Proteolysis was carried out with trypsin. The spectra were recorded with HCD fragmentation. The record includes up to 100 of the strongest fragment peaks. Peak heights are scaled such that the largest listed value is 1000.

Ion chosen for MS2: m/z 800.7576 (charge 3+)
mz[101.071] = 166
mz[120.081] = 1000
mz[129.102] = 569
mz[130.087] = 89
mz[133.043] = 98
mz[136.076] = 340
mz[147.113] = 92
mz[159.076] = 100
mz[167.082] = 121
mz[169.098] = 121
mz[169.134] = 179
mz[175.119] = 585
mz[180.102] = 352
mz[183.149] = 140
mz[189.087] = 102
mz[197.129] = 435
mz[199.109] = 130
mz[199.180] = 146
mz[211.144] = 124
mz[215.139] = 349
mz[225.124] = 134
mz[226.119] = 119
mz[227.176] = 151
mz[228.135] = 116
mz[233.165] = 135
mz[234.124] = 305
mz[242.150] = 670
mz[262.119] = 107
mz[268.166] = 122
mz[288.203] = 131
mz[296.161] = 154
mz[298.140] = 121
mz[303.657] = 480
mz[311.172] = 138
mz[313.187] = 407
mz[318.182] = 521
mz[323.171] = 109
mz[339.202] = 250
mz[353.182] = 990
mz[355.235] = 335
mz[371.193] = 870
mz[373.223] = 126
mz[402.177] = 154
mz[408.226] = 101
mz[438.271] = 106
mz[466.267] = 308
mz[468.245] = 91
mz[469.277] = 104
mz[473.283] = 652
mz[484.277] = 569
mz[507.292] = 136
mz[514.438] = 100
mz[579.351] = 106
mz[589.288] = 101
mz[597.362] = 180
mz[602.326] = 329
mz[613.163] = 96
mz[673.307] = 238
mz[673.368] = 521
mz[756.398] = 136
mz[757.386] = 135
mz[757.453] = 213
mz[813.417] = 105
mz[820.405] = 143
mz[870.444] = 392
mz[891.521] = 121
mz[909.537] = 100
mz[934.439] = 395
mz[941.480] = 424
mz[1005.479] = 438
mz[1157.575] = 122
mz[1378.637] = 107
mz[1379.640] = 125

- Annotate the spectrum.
  175.119 is y1, 288.203 is y2, 473.283 is y4, 602.326 is y5, 673.368 is y6, 820.405 is y7, 934.439 is y8, 1005.479 is y9, 1378.637 is y13, 371.193 is b3, 484.277 is b4, 597.362 is b5, 909.537 is b8, 756.398 is y7-CH4SO, 870.444 is y8-CH4SO, 941.480 is y9-CH4SO, 225.124 is b2-H2O, 353.182 is b3-H2O, 466.267 is b4-H2O, 579.351 is b5-H2O, 215.139 is a2, 242.150 is internal ALG, 313.187 is internal LQA, 355.235 is internal LQL, 101.071 is imm. Q, 1379.640 is y13 13C

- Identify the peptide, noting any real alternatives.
  * ELQLILQALGTSQANM[Oxidation]AEGQLR: high

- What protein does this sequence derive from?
  Glutamyl-tRNA(Gln) amidotransferase subunit B, mitochondrial (GATB, O75879, Homo sapiens), residues 238 to 259.